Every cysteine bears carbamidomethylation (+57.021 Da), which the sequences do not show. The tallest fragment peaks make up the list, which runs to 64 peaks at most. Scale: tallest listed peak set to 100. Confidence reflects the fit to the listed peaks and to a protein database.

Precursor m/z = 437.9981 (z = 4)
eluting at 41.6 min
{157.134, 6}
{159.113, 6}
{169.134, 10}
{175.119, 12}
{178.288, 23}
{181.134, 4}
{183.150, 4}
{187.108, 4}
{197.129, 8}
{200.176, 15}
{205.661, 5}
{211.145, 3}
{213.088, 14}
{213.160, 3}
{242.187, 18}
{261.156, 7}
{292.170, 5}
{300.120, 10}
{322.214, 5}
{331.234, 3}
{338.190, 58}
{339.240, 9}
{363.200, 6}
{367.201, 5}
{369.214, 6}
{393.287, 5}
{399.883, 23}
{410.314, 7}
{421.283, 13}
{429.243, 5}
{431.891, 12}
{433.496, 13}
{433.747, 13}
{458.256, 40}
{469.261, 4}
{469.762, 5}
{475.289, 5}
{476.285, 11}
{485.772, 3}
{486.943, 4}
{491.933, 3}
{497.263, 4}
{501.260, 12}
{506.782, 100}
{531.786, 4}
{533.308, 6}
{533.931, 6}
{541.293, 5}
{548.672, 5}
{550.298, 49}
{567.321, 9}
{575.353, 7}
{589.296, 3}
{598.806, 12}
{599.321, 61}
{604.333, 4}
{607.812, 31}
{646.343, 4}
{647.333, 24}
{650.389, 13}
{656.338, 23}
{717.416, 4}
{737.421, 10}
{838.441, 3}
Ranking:
1. KLPVPDSPGLRPTTDR | firm, 99%
Modifications: none
Share of listed intensity explained: 62%
Bond coverage: 9 of 15
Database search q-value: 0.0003
Protein match: Ribosomal RNA small subunit methyltransferase D (rsmD, P0ADX9)
Protein positions: 23-38
Order not fixed by the main ion series: K1-L2, G9-R11, P12-D15
Fragment matches:
ion	m/z
y1	175.119
y5	589.296
y8++	458.256
y9++	506.782
y9+++	338.190
y10++	550.298
y10+++	367.201
y11++	607.812
y12++	656.338
b2	242.187
b3	339.240
b6	650.389
b7	737.421
b7++	369.214
y10-H2O++	541.293
y11-H2O++	598.806
y12-H2O++	647.333
b3-NH3	322.214
b4-NH3	421.283
b4-NH3++	211.145
precursor-H2O++++	433.496
int PV-CO	169.134
int PV	197.129
int PD	213.088
int PDS	300.120
precursor-H2O++++ 13C	433.747

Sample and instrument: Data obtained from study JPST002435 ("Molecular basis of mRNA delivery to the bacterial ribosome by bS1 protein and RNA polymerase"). The sample is from Escherichia coli. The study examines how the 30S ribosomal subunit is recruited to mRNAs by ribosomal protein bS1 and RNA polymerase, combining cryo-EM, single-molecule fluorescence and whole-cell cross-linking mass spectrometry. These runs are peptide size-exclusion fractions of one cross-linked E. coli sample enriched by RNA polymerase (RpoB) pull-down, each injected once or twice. Proteins were subjected to digestion with trypsin. Peptides were fragmented with HCD and the spectra were recorded on Orbitrap Fusion Lumos.